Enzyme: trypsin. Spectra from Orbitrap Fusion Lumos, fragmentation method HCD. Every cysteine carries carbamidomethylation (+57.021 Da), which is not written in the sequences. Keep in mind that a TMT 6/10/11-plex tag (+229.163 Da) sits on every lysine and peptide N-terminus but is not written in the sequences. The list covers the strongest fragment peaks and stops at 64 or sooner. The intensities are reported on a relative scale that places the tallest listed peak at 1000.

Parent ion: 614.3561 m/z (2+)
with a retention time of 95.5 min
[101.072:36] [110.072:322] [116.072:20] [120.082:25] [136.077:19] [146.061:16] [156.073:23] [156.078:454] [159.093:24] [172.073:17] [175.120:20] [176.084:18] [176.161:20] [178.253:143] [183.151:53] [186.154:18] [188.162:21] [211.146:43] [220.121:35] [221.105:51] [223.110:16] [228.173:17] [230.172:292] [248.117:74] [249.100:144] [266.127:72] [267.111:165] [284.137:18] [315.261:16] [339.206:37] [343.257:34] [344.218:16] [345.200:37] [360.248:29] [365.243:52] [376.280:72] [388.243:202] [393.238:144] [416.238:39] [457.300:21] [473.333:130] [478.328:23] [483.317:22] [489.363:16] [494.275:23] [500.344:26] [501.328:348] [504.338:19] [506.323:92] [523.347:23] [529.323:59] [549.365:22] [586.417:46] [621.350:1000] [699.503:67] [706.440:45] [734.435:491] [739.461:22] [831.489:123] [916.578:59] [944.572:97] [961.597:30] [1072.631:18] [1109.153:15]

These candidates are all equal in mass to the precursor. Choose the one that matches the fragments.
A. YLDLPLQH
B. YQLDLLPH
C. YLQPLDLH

(A)
Count the b and y ions that match: 10 for A, 3 for B and 4 for C.

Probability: 0.99
Peak identities: [(156.08, "y1"), (284.14, "y2"), (494.28, "y4"), (393.24, "b1"), (506.32, "b2"), (621.35, "b3"), (734.44, "b4"), (831.49, "b5"), (944.57, "b6"), (1072.63, "b7"), (266.13, "y2-H2O"), (267.11, "y2-NH3"), (365.24, "a1"), (478.33, "a2"), (706.44, "a4"), (916.58, "a6"), (183.15, "internal-LP-CO"), (211.15, "internal-LP"), (339.21, "internal-PLQ"), (101.07, "imm Q"), (110.07, "imm H"), (136.08, "imm Y"), (230.17, "intact tag")]